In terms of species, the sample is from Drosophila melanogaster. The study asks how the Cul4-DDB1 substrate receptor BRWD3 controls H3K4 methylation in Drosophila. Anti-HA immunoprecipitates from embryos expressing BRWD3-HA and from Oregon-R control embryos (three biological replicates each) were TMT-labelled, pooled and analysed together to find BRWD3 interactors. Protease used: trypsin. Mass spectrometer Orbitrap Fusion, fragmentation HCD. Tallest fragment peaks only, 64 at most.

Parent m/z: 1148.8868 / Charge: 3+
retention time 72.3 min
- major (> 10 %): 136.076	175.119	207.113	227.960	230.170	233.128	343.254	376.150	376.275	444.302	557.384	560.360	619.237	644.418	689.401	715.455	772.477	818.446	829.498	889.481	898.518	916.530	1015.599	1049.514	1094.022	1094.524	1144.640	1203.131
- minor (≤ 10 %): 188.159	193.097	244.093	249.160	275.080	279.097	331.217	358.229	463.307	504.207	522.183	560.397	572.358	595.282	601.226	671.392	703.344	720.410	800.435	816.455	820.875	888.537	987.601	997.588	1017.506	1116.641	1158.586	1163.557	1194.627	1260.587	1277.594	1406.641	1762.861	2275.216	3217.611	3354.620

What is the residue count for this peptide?
It has 28 residues.

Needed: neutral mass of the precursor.
Neutral mass: 3443.639 Da; formula: (m/z − 1.00728) × 3.

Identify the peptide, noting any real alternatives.
1. [TMT6plex]-ITLSAGGSVEPYDGADYLENNC[Carbamidomethyl]AEEPSK[TMT6plex]	near certain

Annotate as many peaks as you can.
y1 (376.275) | y2 (463.307) | y3 (560.360) | y4 (689.401) | y5 (818.446) | y6 (889.481) | y7 (1049.514) | y8 (1163.557) | y9 (1277.594) | y10 (1406.641) | b1 (343.254) | b2 (444.302) | b3 (557.384) | b4 (644.418) | b5 (715.455) | b6 (772.477) | b7 (829.498) | b8 (916.530) | b9 (1015.599) | b10 (1144.640) | b16 (1762.861) | y4-H2O (671.392) | y5-H2O (800.435) | b8-H2O (898.518) | b9-H2O (997.588) | a8 (888.537) | a9 (987.601) | a10 (1116.641) | internal-EN (244.093) | internal-NC[Carbamidomethyl] (275.080) | internal-YD (279.097) | internal-PYD (376.150) | internal-PYDGA (504.207) | internal-PYDGAD (619.237) | immonium Y (136.076) | intact tag (230.170)

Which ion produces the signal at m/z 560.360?
m/z 560.360 is identified as y3, representing the last 3 residues (PSK), charge 1+.